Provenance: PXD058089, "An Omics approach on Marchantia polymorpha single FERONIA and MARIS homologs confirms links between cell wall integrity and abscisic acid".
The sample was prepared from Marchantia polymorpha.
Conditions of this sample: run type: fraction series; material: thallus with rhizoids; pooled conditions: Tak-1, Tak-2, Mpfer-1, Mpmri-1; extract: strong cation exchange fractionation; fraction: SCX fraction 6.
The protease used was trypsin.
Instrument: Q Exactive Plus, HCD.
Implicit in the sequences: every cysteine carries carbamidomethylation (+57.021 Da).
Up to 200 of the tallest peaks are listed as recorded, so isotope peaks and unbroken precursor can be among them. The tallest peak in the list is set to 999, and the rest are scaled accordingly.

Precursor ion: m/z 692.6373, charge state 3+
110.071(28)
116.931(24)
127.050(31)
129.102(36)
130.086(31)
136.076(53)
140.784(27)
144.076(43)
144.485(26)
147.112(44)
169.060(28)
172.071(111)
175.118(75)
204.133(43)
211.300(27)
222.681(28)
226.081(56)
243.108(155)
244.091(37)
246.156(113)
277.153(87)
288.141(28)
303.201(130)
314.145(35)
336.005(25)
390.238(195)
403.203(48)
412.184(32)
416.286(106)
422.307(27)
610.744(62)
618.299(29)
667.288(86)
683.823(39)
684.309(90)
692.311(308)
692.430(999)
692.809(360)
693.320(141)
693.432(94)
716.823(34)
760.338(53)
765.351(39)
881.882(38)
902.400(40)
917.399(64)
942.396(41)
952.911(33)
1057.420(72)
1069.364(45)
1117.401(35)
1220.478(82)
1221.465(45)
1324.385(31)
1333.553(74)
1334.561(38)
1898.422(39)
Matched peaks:
- imm(H), 110.071
- imm(Y), 136.076
- a(2), 144.076
- b(2), 172.071
- y(1), 175.118
- b(3)-NH3, 226.081
- b(3), 243.108
- NE internal, 244.091
- LY internal, 277.153
- b(4), 314.145
- y(4), 403.203
- y(11)++, 610.744
- y(12)++, 667.288
- y(7), 684.309
- y(13)++, 716.823
- y(14)++, 760.338
- y(16)++, 881.882
- y(17)++, 917.399
- y(9), 942.396
- y(18)++, 952.911
- y(10), 1057.420
- y(11), 1220.478
- y(12), 1333.553
- y(12) M+1, 1334.561
Possible sequences:
1) NGAANESVLYDEEGSHNGGR - 99%
Elemental formula: C83H126N28O35
Share of listed intensity explained: 32%
Cleavages seen: 12 of 19
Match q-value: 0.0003
Neutral mass: 2074.890 Da
Residues the ladder does not order: N1-G2, N5-E6, G14-H16, N17-G19